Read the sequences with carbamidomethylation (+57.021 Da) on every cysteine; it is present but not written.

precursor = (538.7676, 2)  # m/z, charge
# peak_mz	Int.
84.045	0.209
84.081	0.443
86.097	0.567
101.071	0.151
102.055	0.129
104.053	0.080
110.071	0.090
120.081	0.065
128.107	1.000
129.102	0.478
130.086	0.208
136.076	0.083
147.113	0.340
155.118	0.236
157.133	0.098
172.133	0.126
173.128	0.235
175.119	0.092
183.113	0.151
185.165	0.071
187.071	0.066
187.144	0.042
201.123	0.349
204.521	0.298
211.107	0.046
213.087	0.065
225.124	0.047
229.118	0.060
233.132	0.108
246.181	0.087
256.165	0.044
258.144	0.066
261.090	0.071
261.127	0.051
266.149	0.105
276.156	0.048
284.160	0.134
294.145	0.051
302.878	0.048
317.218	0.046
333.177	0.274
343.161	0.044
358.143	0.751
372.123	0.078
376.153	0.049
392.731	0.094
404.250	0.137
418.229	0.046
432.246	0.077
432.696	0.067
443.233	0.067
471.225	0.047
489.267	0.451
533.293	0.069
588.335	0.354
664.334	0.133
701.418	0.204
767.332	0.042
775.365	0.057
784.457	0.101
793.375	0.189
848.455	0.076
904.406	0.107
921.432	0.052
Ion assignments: y1 +K (147.113) | y2 +V (246.181) | y3 +A (317.218) | y4 +S (404.250) | y5 +E (533.293) | y6 +M (664.334) | y7 +E (793.375) | y8 +Q (921.432) | b2 +[+42.0106]-LQ (284.160) | y1-H2O (129.102) | y1-NH3 (130.086) | y5-H2O++ (258.144) | y7-H2O (775.365) | y8-NH3 (904.406) | b2-H2O (266.149) | a1 (128.107) | a2 (256.165) | E-H2O immonium (84.045) | K-NH3 immonium (84.081) | L/I immonium (86.097) | Q immonium (101.071) | E immonium (102.055) | M immonium (104.053)
Shortlist: {"[+42.0106]-LQEMESAVK": "85%"}
Chemical formula: C45H77N11O17S
Calculated mass: 1075.5220 Da
Bond coverage: 8 of 8
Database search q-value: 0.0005
Protein: Myosin-9 (Myh9, Q8VDD5)
Residues: 1794-1802
Observed mass: 1075.521 Da

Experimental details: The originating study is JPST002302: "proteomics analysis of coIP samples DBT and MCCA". Species: Mus musculus. Sample conditions: genotype: wild type; treatment: IgG control pull-down. Proteolytic enzyme: trypsin. Spectra were recorded on Q Exactive using HCD fragmentation.